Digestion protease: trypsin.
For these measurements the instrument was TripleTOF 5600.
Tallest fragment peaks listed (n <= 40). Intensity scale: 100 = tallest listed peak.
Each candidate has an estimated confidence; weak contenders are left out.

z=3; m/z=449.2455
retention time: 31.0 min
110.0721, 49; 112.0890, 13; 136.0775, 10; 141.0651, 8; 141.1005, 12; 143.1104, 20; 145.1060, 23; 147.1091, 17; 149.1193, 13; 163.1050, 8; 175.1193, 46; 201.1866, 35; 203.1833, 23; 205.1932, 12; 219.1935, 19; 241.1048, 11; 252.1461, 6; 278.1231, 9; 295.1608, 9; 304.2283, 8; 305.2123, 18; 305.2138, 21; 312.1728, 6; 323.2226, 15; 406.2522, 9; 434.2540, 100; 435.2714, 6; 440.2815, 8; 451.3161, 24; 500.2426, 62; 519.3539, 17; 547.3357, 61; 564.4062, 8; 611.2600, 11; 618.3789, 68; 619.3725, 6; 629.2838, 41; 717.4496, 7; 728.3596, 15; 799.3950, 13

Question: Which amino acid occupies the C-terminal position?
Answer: The residue is arginine (R).

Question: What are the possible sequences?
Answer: [+304.2054]-ELAVEGMHR (confidence 0.99)

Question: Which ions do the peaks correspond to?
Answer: 110.07 [imm(H)], 175.12 [y1], 305.21 [whole tag], 312.17 [y2], 406.25 [a1], 434.25 [b1], 500.24 [y4], 519.35 [a2], 547.34 [b2], 611.26 [y5-H2O], 618.38 [b3], 629.28 [y5], 717.45 [b4], 728.36 [y6], 799.40 [y7]